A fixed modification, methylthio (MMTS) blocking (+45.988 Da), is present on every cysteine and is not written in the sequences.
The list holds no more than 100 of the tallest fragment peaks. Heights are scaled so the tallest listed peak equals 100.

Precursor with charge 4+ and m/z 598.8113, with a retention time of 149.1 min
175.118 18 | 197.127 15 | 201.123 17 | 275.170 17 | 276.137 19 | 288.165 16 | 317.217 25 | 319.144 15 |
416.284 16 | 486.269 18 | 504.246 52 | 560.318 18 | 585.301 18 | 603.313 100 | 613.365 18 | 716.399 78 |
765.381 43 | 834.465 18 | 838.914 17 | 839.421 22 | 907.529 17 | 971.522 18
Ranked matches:
1. M(ox)KDLVIFSDELNHASM(ox)IVGIK 0.90
Mods: oxidation on M1 and oxidation on M16; Chemical formula: C105H174N26O33S2; Monoisotopic mass: 2391.2178 Da; Precursor error: -0.7 ppm; Bond coverage: 9 of 20; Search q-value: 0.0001; Protein match: 5-aminolevulinate synthase, mitochondrial (HEM1, P09950); Organism: Saccharomyces cerevisiae
Ions assigned: 276.137 [b2], 317.217 [y3], 416.284 [y4], 486.269 [y9²⁺], 504.246 [b4], 585.301 [b5-H2O], 603.313 [b5], 716.399 [b6], 765.381 [y14²⁺], 834.465 [y8], 838.914 [y15²⁺], 839.421 [y15²⁺ isotope], 907.529 [y9-CH4SO], 971.522 [y9]

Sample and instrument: Origin (species): Saccharomyces cerevisiae. Conditions of this sample: material: whole cell lysate, affinity pulldown eluate; medium: YPD; time: mid-exponential phase. Digested with trypsin. Tandem mass spectra were obtained on Q Exactive.